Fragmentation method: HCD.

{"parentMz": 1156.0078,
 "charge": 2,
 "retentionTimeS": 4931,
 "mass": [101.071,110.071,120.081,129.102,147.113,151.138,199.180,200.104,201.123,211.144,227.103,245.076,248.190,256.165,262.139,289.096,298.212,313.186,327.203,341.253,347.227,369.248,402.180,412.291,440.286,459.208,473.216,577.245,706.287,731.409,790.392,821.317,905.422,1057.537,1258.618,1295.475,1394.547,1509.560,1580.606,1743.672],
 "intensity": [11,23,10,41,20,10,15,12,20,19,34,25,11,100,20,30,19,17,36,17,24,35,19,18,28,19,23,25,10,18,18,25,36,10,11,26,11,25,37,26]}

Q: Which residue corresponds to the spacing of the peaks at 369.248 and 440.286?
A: Delta = 71.038; match: alanine (A) (residue mass 71.037).

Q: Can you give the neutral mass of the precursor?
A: The m/z less the proton mass (1.00728), all multiplied by 2, is 2310.001 Da.

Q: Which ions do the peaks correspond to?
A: 101.071 immonium Q; 200.104 int AQ; 201.123 int VT; 245.076 int DE; 256.165 b3; 262.139 y2; 298.212 int ALL; 313.186 int LAQ; 341.253 a4; 369.248 b4; 412.291 a5; 440.286 b5; 577.245 y5; 706.287 y6; 731.409 b7; 821.317 y7; 1295.475 y11; 1394.547 y12; 1509.560 y13; 1580.606 y14; 1743.672 y15

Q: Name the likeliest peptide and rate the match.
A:
- AALLAQYADVTDEEDEADEKD	99%

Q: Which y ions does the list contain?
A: y2, y5, y6, y7, y11, y12, y13, y14 and y15.